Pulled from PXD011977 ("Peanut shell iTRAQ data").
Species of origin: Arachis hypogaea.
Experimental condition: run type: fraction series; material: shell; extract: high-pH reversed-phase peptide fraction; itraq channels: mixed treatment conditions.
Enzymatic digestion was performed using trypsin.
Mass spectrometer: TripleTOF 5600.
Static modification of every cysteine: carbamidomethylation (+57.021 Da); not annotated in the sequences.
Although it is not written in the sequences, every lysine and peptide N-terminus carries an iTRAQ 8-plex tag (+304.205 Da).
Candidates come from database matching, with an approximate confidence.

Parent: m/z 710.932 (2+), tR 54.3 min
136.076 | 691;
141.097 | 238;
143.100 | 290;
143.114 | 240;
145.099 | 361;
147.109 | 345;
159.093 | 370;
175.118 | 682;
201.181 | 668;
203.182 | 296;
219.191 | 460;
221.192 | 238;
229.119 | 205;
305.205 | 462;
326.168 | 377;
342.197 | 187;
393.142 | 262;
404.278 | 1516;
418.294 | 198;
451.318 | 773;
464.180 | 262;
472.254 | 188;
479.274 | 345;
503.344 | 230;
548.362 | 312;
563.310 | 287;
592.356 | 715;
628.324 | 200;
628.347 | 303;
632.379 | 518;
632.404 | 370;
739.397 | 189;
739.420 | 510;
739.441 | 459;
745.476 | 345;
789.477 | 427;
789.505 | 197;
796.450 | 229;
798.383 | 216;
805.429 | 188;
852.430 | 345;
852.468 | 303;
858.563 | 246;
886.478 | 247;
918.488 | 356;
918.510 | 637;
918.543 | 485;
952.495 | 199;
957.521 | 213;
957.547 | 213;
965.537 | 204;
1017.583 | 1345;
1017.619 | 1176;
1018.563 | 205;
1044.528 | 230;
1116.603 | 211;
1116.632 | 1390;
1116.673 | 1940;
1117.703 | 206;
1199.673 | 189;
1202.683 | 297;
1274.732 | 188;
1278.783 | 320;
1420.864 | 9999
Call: VVELISSTLR
Match confidence: near certain
Molecular formula: C56[13C]7H113N16[15N]O19 | Calculated monoisotopic mass: 1419.8604 Da | Explained intensity: 44% | Bond coverage: 6 of 9 | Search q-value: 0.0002
Interpreted peaks:
| m/z | ion |
|---|---|
| 175.12 | y1+ |
| 404.28 | b1+ |
| 503.34 | b2+ |
| 563.31 | y5+ |
| 632.38 | b3+ |
| 745.48 | b4+ |
| 789.48 | y7+ |
| 858.56 | b5+ |
| 918.51 | y8+ |
| 1017.58 | y9+ |
| 1420.86 | precursor+ |